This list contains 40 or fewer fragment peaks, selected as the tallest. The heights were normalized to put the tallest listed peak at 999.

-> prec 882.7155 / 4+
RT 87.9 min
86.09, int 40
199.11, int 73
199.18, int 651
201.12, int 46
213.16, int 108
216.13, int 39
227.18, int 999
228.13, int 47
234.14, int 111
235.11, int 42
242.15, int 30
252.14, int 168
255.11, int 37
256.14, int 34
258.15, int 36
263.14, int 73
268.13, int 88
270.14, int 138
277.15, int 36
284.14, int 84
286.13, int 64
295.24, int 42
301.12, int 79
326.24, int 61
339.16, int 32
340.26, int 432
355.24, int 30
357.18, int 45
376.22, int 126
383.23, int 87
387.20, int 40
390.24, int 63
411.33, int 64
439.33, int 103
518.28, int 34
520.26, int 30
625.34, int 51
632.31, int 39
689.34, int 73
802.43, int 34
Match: LLIVYPWTQRFFSSFGNLSSPTAILGNPM[+15.9949]VR (60%)
Peaks accounted for:
86.09 immonium L/I
199.11 internal-PT
199.18 a2
201.12 internal-LS
227.18 b2
228.13 internal-NL
252.14 internal-PTA-H2O
263.14 internal-VY
270.14 internal-PTA
326.24 internal-LIV
340.26 b3
355.24 internal-AILG
376.22 internal-IVY
383.23 internal-PTAI
411.33 a4
439.33 b4
518.28 y4
632.31 y5
689.34 y6
802.43 y7

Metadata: Sample conditions: extract: tryptic peptide digest. Proteolytic enzyme: trypsin. Mass spectrometer used: timsTOF HT.